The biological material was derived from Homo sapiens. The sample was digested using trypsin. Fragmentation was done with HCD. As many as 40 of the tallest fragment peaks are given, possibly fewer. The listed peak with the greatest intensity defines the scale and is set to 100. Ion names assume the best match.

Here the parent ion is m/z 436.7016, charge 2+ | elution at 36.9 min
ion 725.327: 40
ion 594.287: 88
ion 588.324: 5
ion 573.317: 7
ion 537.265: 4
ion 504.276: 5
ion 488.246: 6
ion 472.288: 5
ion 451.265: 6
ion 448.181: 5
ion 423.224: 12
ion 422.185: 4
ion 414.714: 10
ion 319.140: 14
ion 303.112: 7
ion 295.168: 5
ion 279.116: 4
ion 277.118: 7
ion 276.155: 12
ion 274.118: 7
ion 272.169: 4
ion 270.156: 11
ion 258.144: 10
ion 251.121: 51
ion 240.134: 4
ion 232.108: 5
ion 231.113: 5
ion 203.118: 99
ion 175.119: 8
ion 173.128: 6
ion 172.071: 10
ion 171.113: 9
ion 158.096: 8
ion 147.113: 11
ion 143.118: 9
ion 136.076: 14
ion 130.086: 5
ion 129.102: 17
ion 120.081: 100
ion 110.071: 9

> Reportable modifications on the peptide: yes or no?
No.

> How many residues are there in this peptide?
Its length is 7 residues.

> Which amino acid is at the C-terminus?
Lysine, K.

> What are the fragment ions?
{"y1": 147.113, "y2": 276.155, "y3": 423.224, "y4": 537.265, "y5": 594.287, "y6": 725.327, "b2": 279.116, "y1-H2O": 129.102, "y1-NH3": 130.086, "y2-H2O": 258.144, "a2": 251.121, "internal-GN": 172.071, "internal-FE": 277.118, "internal-MGN": 303.112, "internal-GNF": 319.140, "internal-GNFE": 448.181, "immonium F": 120.081}

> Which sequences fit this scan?
FMGNFEK (firm)

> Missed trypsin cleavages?
Missed sites: 0.

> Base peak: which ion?
Peak m/z 120.081 -> immonium F: the immonium ion of phenylalanine.

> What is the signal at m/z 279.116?
The peak at m/z 279.116 is the ion b2, which here means the first 2 residues (FM), charge 1+.

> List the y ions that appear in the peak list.
y1, y2, y3, y4, y5 and y6.